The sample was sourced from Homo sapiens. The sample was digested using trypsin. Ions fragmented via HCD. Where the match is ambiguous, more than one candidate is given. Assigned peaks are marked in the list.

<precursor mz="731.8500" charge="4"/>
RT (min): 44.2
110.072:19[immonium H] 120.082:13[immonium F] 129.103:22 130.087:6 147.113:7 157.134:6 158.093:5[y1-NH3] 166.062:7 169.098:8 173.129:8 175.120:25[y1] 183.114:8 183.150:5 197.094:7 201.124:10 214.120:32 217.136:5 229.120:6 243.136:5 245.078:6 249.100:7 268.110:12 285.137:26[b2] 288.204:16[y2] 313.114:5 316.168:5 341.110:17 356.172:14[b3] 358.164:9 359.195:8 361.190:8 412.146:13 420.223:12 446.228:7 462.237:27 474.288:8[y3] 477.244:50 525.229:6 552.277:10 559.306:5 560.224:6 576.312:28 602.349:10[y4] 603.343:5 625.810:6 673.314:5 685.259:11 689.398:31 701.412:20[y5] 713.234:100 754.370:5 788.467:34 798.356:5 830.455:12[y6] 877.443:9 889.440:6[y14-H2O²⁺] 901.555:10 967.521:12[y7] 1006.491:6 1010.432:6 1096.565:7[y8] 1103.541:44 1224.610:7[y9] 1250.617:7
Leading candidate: FHAIGC(+57.02)LETVEGEKQQEHEVQWLR at M+1
Assignment confidence: toss-up
Close rivals: FHAIGC(+57.02)LETVEGEKQ(+0.98)QEHEVQWLR, long shot
Either deamidation, or the instrument picked a heavier isotope.
Protein match: TNF receptor-associated factor 2 (TRAF2, Q12933) | Residues: 218-241 | Species: Homo sapiens | Neutral mass: 2923.371 Da (M+1 peak)